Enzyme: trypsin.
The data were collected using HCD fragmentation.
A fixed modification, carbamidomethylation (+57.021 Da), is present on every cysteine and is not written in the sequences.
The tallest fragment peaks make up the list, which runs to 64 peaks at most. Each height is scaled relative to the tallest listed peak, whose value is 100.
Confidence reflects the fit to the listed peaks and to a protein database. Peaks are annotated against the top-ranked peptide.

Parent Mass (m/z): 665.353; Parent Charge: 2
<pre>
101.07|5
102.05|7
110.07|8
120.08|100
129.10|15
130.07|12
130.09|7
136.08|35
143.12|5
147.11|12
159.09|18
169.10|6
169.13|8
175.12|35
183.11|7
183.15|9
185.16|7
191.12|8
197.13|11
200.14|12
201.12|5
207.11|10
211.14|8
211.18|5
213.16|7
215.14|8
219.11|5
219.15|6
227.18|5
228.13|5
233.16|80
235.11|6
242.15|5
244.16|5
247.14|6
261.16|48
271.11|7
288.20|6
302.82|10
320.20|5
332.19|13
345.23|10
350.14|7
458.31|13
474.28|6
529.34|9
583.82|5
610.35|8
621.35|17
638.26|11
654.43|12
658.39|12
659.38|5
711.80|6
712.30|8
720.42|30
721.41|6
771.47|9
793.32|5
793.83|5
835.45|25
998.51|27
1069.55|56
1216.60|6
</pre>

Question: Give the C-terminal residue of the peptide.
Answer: That is arginine (R).

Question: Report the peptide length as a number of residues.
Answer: 10 residues long.

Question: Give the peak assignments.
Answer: 175.12 (y1 +R); 288.20 (y2 +L); 474.28 (y3 +W); 621.35 (y4 +F); 720.42 (y5 +V); 835.45 (y6 +D); 998.51 (y7 +Y); 1069.55 (y8 +A); 261.16 (b2 +LF); 332.19 (b3 +A); 233.16 (a2); 191.12 (internal FA-CO); 207.11 (internal AY-CO); 219.11 (internal FA); 219.15 (internal VF-CO); 235.11 (internal AY); 247.14 (internal VF); 350.14 (internal AYD); 120.08 (immonium F); 136.08 (immonium Y); 159.09 (immonium W)

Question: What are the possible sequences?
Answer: LFAYDVFWLR
Confidence: high